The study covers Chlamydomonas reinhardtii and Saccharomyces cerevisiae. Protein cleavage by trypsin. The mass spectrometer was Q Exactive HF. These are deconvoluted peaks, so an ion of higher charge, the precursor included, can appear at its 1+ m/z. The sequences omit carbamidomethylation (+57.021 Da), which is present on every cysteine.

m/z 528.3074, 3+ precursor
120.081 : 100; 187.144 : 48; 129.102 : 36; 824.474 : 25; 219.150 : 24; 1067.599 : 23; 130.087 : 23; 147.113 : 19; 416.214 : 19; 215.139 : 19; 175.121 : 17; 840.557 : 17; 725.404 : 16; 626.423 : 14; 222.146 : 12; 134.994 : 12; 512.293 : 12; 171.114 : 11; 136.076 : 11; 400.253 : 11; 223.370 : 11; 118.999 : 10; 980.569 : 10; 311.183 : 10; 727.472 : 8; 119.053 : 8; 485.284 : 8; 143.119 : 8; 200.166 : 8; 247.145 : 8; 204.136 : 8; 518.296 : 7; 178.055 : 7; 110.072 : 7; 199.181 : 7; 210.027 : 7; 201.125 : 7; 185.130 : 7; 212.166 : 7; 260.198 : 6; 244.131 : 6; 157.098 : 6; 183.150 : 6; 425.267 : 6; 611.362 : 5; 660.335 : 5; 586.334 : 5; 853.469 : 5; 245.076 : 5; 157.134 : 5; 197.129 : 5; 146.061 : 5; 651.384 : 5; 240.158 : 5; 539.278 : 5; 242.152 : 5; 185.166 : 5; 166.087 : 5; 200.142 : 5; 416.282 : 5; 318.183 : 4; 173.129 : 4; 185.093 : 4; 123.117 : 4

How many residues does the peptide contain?
Length: 15 residues.

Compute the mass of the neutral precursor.
In daltons, 1581.900, from (m/z − 1.00728) × 3.

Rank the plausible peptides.
1) VFGLVSGVVNVSHLR (almost certain, 99%)

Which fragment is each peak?
175.121 = y1, 425.267 = y3, 512.293 = y4, 611.362 = y5, 725.404 = y6, 824.474 = y7, 980.569 = y9, 1067.599 = y10, 247.145 = b2, 219.150 = a2, 244.131 = VSG internal, 318.183 = FGL internal, 110.072 = imm H, 120.081 = imm F

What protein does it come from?
rRNA biogenesis protein RRP5 (RRP5, Q05022, Saccharomyces cerevisiae), residues 357 to 371.